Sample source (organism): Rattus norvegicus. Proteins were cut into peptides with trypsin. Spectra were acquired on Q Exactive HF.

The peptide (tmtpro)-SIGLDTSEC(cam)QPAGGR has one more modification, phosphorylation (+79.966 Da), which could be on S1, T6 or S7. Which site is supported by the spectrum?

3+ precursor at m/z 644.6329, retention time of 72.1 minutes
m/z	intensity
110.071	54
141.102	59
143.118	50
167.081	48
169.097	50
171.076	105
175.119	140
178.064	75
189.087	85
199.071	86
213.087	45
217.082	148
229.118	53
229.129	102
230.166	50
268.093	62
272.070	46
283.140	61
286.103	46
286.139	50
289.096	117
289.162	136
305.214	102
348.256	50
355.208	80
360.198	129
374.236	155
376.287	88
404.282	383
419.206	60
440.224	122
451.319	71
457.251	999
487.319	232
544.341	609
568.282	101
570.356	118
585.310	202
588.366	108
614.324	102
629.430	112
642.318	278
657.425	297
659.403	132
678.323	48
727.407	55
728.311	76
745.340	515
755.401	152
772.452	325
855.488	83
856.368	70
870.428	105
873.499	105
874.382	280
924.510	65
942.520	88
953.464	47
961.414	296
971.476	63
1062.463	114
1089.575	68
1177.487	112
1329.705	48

When tested against b(3) at 642.318, b(4) at 755.401 and y(10) at 1062.463, the placement at S1 holds and the placement at T6 does not. b(3) at 642.318, b(4) at 755.401 and y(9) at 961.414 can be explained by S1 but not by S7. The modification lies on S1, hence (tmtpro)-S(ph)IGLDTSEC(cam)QPAGGR.

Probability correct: 99%
Assignments:
- y(5), 457.25
- b(3)-H3PO4, 544.34
- y(7), 745.34
- b(5)-H3PO4, 772.45
- b(4)-H3PO4, 657.43
- y(9), 961.41
- y(8), 874.38
- b(3), 642.32
- b(2)-H3PO4, 487.32
- y(6), 585.31
- b(4), 755.40
- internal-DT, 217.08
- y(1), 175.12
- y(3), 289.16
- y(4), 360.20
- y(5)-NH3, 440.22
- internal-C(cam)Q, 289.10
- y(10), 1062.46
- y(11), 1177.49
- internal-TS-H2O, 171.08
- b(5), 870.43
- b(6)-H3PO4, 873.50
- tag ion, 305.21
- a(3), 614.32
- y(5)^2, 229.13
- y(6)-NH3, 568.28
- internal-DT-H2O, 199.07
- internal-TS, 189.09
- y(7)-NH3, 728.31
- y(8)-H2O, 856.37
- b(8)-H3PO4, 1089.58
- b(6), 971.48
- internal-PAGG, 283.14
- internal-PA-CO, 141.10
- a(4), 727.41
- internal-LD, 229.12
- internal-GLD, 286.14
- internal-PA, 169.10
- b(6)-H2O, 953.46